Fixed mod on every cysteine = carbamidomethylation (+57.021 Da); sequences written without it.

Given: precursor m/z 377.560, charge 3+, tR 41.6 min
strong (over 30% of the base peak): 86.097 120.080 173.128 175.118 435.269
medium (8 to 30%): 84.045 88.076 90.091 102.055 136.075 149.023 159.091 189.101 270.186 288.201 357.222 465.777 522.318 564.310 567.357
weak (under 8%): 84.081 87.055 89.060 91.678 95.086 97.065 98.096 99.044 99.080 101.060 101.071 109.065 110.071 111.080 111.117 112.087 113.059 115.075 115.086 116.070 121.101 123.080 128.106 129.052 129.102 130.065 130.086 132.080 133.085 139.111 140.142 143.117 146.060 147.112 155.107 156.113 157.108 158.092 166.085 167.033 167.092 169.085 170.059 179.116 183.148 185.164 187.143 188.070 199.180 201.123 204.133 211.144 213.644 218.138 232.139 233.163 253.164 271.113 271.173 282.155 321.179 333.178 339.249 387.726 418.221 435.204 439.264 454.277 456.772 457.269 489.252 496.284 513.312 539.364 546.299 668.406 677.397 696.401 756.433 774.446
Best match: SLRPLEFLR
Chance of being right: 99%
Mods: none | Share of listed intensity explained: 62% | Peptide ends: one end was not made by the enzyme | Order not shown by the fragments: none
Labelled peaks:
m/z 84.045: imm. E-H2O
m/z 86.097: imm. L/I
m/z 102.055: imm. E
m/z 112.087: imm. R-NH3
m/z 120.080: imm. F
m/z 157.108: y1-H2O
m/z 158.092: y1-NH3
m/z 173.128: a2
m/z 175.118: y1
m/z 179.116: b3++
m/z 183.148: int(PL-CO)
m/z 201.123: b2
m/z 211.144: int(PL)
m/z 218.138: y3++
m/z 271.173: y2-NH3
m/z 288.201: y2
m/z 357.222: b3
m/z 387.726: y6++
m/z 435.269: y3
m/z 454.277: b4
m/z 456.772: y7-H2O++
m/z 457.269: y7-H2O++ isotope
m/z 465.777: y7++
m/z 496.284: int(RPLE)
m/z 513.312: y8-H2O++
m/z 522.318: y8++
m/z 539.364: a5
m/z 546.299: y4-H2O
m/z 564.310: y4
m/z 567.357: b5
m/z 668.406: a6
m/z 677.397: y5
m/z 696.401: b6
m/z 756.433: y6-H2O
m/z 774.446: y6

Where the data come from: Enzyme: trypsin. For these spectra the fragmentation method was HCD.